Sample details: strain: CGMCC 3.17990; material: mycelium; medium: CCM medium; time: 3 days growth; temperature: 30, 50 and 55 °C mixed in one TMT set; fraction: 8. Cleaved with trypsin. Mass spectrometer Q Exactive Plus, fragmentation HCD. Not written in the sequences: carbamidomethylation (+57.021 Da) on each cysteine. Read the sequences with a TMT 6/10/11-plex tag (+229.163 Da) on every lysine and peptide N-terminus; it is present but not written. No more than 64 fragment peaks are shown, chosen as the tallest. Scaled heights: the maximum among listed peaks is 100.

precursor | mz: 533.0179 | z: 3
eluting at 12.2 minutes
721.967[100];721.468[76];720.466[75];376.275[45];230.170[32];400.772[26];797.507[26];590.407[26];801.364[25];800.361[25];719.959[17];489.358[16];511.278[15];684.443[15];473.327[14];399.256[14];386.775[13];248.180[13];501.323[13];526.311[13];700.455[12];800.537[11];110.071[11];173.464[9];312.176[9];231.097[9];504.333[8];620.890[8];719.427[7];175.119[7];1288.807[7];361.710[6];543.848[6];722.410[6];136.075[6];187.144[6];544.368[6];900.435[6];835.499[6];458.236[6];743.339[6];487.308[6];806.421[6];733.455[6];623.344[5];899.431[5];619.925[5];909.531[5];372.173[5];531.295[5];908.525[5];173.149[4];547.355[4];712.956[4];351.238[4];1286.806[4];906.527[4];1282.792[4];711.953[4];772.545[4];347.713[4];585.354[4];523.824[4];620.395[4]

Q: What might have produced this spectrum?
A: GGKVPPVQK
Certainty: high, 99%

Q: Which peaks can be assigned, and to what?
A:
230.17	whole tag
351.24	b3^2
376.28	y1
399.26	y5^2
400.77	b4^2
487.31	y2-17
504.33	y2
547.36	b7^2
684.44	b3-17
700.46	y4
772.55	a4
797.51	y5
800.54	b4

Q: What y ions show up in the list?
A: y1, y2, y4 and y5.

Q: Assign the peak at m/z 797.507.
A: m/z 797.507, ion y5, the last 5 residues (PPVQK), charge 1+.